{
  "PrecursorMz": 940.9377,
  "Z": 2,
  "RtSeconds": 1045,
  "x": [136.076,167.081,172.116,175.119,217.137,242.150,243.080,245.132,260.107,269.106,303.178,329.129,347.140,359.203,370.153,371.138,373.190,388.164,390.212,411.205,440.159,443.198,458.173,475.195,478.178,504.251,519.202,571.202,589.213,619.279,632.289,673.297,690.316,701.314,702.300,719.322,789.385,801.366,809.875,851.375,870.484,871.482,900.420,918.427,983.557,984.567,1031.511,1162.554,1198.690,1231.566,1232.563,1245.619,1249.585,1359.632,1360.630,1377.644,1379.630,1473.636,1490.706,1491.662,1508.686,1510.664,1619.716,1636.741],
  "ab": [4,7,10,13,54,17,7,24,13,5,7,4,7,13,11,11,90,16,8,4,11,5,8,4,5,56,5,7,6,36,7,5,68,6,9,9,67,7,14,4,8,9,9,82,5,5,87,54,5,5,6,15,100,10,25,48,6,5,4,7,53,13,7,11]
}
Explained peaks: {"y_1": 175.119, "a_2": 217.137, "int IQ": 242.150, "b_2": 245.132, "int QM": 260.107, "y_3": 303.178, "int MQS-H2O": 329.129, "int MQS": 347.140, "b_3": 373.190, "int QMQ": 388.164, "y_4": 390.212, "int QMQS": 475.195, "int MQSM": 478.178, "y_5": 504.251, "y_6": 619.279, "b_5": 632.289, "y_7-NH3": 673.297, "y_7": 690.316, "b_6-H2O": 701.314, "b_6-NH3": 702.300, "b_6": 719.322, "y_8": 789.385, "y_15-H2O^2": 809.875, "y_9-H2O": 900.420, "y_9": 918.427, "y_10": 1031.511, "y_11": 1162.554, "y_12-H2O": 1231.566, "y_12-NH3": 1232.563, "y_12": 1249.585, "b_13": 1491.662, "y_14": 1508.686, "y_15-NH3": 1619.716, "y_15": 1636.741}
Putative peptide: MIQMQSMLEVADNSGAR
Certainty: almost certain, 99%
Modified residues: none
Chemical formula: C75H129N23O27S3
Calculated monoisotopic mass: 1879.8590 Da
Share of listed intensity explained: 77%
Bond coverage: 13 of 16
Order taken from the database: M1-I2, M4-Q5, G15-A16

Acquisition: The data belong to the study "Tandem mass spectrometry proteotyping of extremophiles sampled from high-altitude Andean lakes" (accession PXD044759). Environmental isolates cultivated from high-altitude Andean lakes were identified by tandem mass spectrometry proteotyping and compared with 16S rRNA gene sequencing. This dataset holds the shotgun proteome of isolate SS13, a potential new genus related to Chromatiaceae/Alteromonadaceae, searched against a Rheinheimera pan-proteome and its own genome-derived database. Protein cleavage by trypsin. Mass spectrometer: Q Exactive HF.